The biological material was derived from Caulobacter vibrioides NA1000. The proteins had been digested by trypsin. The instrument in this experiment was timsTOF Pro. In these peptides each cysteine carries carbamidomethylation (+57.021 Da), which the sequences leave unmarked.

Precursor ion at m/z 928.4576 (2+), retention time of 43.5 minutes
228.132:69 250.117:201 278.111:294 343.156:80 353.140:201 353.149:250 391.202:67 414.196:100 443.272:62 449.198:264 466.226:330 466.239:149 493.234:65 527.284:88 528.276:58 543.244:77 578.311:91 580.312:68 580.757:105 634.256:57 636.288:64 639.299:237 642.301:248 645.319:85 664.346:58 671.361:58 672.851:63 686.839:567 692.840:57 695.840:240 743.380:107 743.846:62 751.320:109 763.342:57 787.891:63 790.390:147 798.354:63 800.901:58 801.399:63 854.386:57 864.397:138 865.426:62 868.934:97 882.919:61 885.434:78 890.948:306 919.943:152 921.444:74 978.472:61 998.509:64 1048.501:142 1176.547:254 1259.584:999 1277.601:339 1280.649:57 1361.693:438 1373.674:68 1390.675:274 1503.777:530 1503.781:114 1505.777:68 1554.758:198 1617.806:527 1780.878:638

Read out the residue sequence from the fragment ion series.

The precursor's neutral mass is 1854.901 Da, given m/z 928.4576 and charge 2+.

b fragments, read from the N-terminus, starting with one proton (1.007):
b 343.156: +342.149 = a gap, not read here
b 414.196: +71.040 = A
b 527.284: +113.088 = L/I
b 642.301: +115.017 = D
b 885.434: +243.133 = a mass that would fit D + K, or R + S
b 1048.501: +163.067 = Y
b 1176.547: +128.046 = Q
b 1277.601: +101.054 = T
b 1390.675: +113.074 = L/I
b 1503.777: +113.102 = L/I
b 1617.806: +114.029 = N
b 1780.878: +163.072 = Y
Subtracting water and the last b ion from MH+: 57.02 = G

Reading, N- to C-terminus: <gap 342.149>ALD<gap 243.133>YQTLLNYG (unresolved stretches are given as masses). Each L may be isoleucine.

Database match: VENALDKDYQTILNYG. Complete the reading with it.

VEN accounts for the 342.149 gap (calc. 342.154).
KD accounts for the 243.133 gap (calc. 243.122).
The whole peptide comes to 1854.900 Da, against 1854.901 measured.

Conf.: 0.99
Interpreted peaks:
353.149 y3
466.226 y4
343.156 b3
414.196 b4
527.284 b5
642.301 b6
885.434 b8
1048.501 b9
1176.547 b10
1277.601 b11
639.299 b11++
1390.675 b12
695.840 b12++
1503.777 b13
1617.806 b14
1780.878 b15
890.948 b15++
449.198 y4-NH3
1259.584 b11-H2O
1373.674 b12-NH3
686.839 b12-H2O++
743.380 b13-H2O++
800.901 b14-NH3++
919.943 p-NH3++
228.132 LN internal
250.117 NY-CO internal
278.111 NY internal
801.399 b14-NH3++ 13C